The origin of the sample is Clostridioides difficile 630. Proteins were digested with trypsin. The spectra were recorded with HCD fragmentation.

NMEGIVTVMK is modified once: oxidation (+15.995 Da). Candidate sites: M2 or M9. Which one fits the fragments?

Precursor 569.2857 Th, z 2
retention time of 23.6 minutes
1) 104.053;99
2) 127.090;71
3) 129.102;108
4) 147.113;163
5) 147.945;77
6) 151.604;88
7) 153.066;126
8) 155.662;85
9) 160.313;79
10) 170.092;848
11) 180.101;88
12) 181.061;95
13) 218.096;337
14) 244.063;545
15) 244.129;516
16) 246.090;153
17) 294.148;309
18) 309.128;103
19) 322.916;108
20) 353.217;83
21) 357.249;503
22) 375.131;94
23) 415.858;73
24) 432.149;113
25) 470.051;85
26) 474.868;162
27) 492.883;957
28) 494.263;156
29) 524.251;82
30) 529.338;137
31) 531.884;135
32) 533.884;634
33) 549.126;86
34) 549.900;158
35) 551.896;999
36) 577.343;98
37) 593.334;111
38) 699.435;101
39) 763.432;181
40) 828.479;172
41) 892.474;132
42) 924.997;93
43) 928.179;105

The site is M9, that is, NMEGIVTVM(+15.99)K. When tested against y2 at 294.148, y4 at 494.263 and y7 at 763.432, the placement at M9 holds and the placement at M2 does not.

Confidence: almost certain, 99%
Peak identities: imm(M) (104.053), y1-H2O (129.102), y1 (147.113), a2 (218.096), b2 (246.090), y2 (294.148), b3 (375.131), b4 (432.149), y4 (494.263), y5 (593.334), y7-CH4SO (699.435), y7 (763.432), y8-CH4SO (828.479), y8 (892.474)